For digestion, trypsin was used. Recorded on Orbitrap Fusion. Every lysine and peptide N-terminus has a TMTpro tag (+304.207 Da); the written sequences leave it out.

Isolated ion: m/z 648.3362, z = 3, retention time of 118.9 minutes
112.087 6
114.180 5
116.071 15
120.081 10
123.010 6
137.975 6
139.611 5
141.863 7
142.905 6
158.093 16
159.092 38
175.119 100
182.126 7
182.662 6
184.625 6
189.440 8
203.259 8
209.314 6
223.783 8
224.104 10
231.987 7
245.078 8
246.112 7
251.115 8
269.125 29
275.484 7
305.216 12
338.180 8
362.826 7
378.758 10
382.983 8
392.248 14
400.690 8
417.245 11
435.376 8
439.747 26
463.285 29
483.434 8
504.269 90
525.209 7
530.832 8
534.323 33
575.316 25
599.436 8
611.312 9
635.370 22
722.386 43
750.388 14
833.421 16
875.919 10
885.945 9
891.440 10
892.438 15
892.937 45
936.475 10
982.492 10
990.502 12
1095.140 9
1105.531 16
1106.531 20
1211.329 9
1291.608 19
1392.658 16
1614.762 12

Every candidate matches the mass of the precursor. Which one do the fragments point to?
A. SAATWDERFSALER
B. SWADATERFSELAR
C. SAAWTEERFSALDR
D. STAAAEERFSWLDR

Answer: A
A count of matched b and y ions gives 12 for A, 8 for B, 4 for C and 3 for D.

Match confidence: 99%
Assignments:
- y1, 175.119
- y3, 417.245
- y5, 575.316
- y6, 722.386
- y7(2+), 439.747
- y8(2+), 504.269
- b1, 392.248
- b2, 463.285
- b3, 534.323
- b4, 635.370
- b6, 936.475
- b8(2+), 611.312
- y1-NH3, 158.093
- y8-NH3, 990.502
- y9-NH3, 1105.531
- y10-NH3, 1291.608
- y11-NH3, 1392.658
- int. DE, 245.078
- Imm-R-NH3, 112.087
- Imm-F, 120.081
- Imm-W, 159.092
- intact tag, 305.216
- y9-NH3 M+1, 1106.531